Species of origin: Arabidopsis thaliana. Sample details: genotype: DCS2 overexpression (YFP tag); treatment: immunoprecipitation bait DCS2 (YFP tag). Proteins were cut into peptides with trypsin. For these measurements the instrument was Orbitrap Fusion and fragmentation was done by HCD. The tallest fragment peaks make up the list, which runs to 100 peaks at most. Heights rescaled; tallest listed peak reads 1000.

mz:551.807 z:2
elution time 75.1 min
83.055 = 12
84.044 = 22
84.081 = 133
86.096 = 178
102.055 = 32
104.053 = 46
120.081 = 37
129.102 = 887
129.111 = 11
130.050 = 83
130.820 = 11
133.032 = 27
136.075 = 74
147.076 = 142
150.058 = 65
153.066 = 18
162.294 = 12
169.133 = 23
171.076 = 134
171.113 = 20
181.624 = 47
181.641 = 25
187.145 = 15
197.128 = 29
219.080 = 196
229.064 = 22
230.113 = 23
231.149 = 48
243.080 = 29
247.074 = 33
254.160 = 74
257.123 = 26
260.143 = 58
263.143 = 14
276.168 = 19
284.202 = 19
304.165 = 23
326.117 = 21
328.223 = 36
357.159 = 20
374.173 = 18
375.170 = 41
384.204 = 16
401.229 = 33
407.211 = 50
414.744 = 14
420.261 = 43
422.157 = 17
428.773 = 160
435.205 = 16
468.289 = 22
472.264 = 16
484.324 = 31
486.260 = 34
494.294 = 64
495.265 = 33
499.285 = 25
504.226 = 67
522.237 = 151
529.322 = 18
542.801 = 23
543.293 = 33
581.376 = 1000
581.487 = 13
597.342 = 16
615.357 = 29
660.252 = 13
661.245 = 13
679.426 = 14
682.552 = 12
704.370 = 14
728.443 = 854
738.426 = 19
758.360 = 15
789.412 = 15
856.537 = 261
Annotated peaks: 328.223 is y3 +PVL; 484.324 is y4 +R; 581.376 is y5 +P; 728.443 is y6 +F; 856.537 is y7 +K; 428.773 is y7 2+; 494.294 is y8 2+ +M; 247.074 is b2 +DM; 375.170 is b3 +K; 522.237 is b4 +F; 486.260 is b8 2+; 420.261 is y7-NH3 2+; 229.064 is b2-H2O; 357.159 is b3-H2O; 504.226 is b4-H2O; 758.360 is b6-NH3; 219.080 is a2; 542.801 is prec-H2O 2+; 543.293 is prec-NH3 2+; 169.133 is internal PV-CO; 197.128 is internal PV; 254.160 is internal PR; 260.143 is internal MK; 276.168 is internal KF; 401.229 is internal FPR; 407.211 is internal MKF; 529.322 is internal KFPR; 84.081 is immonium K-NH3; 86.096 is immonium L/I; 104.053 is immonium M; 120.081 is immonium F
Putative peptide: DMKFPRPVL
Probability correct: 0.99
Next best: nothing close
Elemental formula: C51H83N13O12S | Matched intensity: 64% | Bond coverage: 7 of 8 | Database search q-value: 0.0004 | Taxon: Arabidopsis thaliana | Peptide ends: one end was not made by the enzyme | Stretches of unproven order: P7-V8